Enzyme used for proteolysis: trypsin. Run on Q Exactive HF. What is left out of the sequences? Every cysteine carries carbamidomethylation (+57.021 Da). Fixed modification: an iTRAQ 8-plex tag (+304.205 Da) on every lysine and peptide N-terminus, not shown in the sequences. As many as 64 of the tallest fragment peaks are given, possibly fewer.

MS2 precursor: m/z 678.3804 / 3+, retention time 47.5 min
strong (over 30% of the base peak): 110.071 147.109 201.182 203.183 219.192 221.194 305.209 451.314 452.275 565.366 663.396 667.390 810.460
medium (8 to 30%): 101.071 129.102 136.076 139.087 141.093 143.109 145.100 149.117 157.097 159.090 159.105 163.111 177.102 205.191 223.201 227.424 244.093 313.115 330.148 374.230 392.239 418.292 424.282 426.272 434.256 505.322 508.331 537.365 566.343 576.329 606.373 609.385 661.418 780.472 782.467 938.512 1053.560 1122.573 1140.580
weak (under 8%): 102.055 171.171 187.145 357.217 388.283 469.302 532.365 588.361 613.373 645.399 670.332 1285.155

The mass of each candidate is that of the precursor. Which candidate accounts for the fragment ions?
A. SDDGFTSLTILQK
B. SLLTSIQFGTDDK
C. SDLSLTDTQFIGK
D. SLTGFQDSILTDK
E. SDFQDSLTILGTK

SLTGFQDSILTDK (D). Matched ions (b and y): 2 for A, 4 for B, 3 for C, 12 for D and 3 for E.

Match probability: 99%
Fragment assignments: immonium Q at 101.07; cleaved tag at 305.21; b1 at 392.24; y1 at 451.31; b2 at 505.32; y2 at 566.34; b3-H2O at 588.36; b3 at 606.37; b4 at 663.40; y3 at 667.39; y4 at 780.47; a5 at 782.47; b5 at 810.46; b6 at 938.51; b7 at 1053.56; b8-H2O at 1122.57; b8 at 1140.58